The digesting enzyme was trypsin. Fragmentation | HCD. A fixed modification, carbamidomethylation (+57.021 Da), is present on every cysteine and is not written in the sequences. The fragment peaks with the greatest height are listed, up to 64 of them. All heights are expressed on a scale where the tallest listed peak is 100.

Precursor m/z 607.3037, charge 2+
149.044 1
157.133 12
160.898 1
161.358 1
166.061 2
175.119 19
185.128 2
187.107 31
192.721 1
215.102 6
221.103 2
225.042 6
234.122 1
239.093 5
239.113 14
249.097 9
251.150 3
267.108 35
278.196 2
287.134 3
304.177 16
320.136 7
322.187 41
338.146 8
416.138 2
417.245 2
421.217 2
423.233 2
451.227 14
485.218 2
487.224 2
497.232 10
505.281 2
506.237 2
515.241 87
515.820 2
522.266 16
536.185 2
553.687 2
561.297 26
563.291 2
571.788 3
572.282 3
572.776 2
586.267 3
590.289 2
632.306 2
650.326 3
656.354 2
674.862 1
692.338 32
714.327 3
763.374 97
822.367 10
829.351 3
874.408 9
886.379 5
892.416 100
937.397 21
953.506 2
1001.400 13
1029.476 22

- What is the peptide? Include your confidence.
  AIHEAMGSLER, probability 0.99

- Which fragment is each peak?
  a2+ (157.133), y1+ (175.119), b2+ (185.128), int(HE-CO) (239.113), int(HE-H2O) (249.097), int(IH) (251.150), int(HE) (267.108), y2-NH3+ (287.134), b3-H2O+ (304.177), int(HEA-H2O) (320.136), b3+ (322.187), int(HEA) (338.146), y3+ (417.245), a4+ (423.233), b4+ (451.227), y9-H2O++ (506.237), y9++ (515.241), b5+ (522.266), y5+ (561.297), y10++ (571.788), y6+ (692.338), y7+ (763.374), y8-H2O+ (874.408), y8+ (892.416), y9+ (1029.476)
Apparently also in the isolation window: DVDGDQTYM(ox)R, charge 2, m/z 608.25; its peaks: b2+ (215.102), y3+ (485.218), y4+ (586.267), y5+ (714.327), y6+ (829.351), y8+ (1001.400)